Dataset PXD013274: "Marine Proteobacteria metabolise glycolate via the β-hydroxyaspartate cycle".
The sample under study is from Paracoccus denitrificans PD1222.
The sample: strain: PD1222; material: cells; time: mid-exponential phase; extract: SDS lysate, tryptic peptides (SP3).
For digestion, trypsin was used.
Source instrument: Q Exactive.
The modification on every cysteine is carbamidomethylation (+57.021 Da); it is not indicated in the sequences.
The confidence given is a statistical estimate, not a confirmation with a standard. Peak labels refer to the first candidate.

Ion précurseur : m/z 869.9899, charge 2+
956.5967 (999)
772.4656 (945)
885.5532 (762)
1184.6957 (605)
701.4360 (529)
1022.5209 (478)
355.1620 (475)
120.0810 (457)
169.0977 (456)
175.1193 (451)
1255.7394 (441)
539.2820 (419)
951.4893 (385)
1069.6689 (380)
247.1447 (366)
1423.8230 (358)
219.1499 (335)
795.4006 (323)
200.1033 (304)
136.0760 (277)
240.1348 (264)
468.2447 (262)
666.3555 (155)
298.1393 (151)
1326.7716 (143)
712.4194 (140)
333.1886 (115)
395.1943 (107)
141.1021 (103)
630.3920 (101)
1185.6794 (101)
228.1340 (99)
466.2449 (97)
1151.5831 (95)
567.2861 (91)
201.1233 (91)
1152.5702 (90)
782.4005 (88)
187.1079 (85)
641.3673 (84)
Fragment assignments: 175.1193 y(1), 333.1886 y(3), 630.3920 y(6), 701.4360 y(7), 772.4656 y(8), 885.5532 y(9), 956.5967 y(10), 1069.6689 y(11), 1184.6957 y(12), 1255.7394 y(13), 1326.7716 y(14), 1423.8230 y(15), 712.4194 y(15)++, 187.1079 b(2), 169.0977 b(2)-H2O, 298.1393 b(3)-H2O, 395.1943 b(4)-H2O, 201.1233 int LS, 240.1348 int PAA, 355.1620 int PAAD, 468.2447 int PAADL, 539.2820 int PAADLA
Peptide: VSEPAADLAIAAALLSAR (99%)
Calculated monoisotopic mass: 1737.9625 Da | Precursor mass error: +1.6 ppm | Intensity explained: 68% | Bond coverage: 13 of 17 | Protein match: DNA repair protein RadA (radA, A1B913) | Position in protein: 362-379
Looks chimeric with: FVINPDVTVAQAAQEAGVEVTGYAR, charge 3, m/z 869.11; its peaks: 247.1447 b(2), 466.2449 y(4), 567.2861 y(5), 666.3555 y(6), 795.4006 y(7), 951.4893 y(9), 1022.5209 y(10)